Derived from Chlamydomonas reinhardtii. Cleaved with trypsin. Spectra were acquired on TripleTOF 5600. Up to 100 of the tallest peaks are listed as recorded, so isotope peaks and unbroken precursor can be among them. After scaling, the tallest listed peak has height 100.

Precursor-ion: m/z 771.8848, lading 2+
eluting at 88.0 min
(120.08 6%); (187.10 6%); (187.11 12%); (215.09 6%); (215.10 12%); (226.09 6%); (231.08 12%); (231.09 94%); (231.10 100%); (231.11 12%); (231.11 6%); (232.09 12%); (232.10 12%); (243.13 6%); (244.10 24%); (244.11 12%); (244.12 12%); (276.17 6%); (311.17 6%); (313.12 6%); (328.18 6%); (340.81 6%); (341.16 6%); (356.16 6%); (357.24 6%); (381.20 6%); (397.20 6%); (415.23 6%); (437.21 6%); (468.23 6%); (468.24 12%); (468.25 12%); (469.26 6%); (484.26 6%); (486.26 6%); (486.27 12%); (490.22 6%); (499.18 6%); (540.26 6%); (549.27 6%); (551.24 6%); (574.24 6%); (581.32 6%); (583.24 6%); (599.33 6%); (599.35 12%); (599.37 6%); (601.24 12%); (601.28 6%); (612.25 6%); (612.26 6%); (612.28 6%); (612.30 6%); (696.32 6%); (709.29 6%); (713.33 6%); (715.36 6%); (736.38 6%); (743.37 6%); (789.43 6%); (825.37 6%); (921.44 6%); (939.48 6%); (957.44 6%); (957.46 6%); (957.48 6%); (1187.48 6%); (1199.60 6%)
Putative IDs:
1. DVISAIDDGAIEIPD | 99%
Modified residues: none
Chemical formula: C66H107N15O27
Calculated mass: 1541.7461 Da
Precursor error: +5.8 ppm
Bond coverage: 8 of 14
Specificity: one end was not made by the enzyme
Identified fragments:
- 187.11: a(2)
- 215.10: b(2)
- 231.10: y(2)
- 328.18: b(3)
- 415.23: b(4)
- 468.24: b(5)-18
- 486.26: b(5)
- 599.35: b(6)
- 957.46: b(10)
- 1199.60: b(12)